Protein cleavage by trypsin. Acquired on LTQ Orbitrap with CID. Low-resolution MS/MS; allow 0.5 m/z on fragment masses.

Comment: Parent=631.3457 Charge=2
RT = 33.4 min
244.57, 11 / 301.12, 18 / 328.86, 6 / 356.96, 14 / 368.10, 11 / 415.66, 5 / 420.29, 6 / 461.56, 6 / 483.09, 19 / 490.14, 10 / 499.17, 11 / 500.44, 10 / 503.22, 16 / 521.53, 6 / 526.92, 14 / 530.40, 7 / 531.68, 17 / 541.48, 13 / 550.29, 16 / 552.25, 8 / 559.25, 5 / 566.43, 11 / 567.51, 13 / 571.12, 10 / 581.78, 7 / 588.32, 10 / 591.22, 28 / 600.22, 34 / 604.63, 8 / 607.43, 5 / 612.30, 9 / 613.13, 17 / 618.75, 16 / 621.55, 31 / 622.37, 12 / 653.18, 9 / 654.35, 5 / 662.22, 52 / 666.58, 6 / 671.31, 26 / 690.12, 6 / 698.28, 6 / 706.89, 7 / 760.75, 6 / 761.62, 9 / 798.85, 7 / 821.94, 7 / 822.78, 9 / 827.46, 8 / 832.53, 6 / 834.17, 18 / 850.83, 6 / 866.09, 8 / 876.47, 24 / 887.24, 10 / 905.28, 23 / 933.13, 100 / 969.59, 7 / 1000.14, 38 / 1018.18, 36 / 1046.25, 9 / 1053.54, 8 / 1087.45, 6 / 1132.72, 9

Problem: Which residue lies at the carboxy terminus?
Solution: Lysine (K)

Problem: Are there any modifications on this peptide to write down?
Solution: Negative.

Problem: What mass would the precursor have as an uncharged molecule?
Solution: The m/z less the proton mass (1.00728), all multiplied by 2, is 1260.677 Da.

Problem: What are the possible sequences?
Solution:
1. TGGLGDVAYALPK 99%

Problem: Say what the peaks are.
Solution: 933.13 (y9) | 662.22 (y6) | 1018.18 (b11) | 600.22 (b7) | 591.22 (y5) | 671.31 (b8) | 876.47 (y8) | 905.28 (b10) | 483.09 (b6-H2O) | 301.12 (a4) | 834.17 (b9) | 356.96 (y3) | 368.10 (b5-H2O) | 887.24 (b10-H2O) | 653.18 (b8-H2O) | 1046.25 (y10) | 552.25 (y11++) | 328.86 (b4) | 1087.45 (a12)

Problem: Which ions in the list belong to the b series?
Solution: b4, b7, b8, b9, b10 and b11.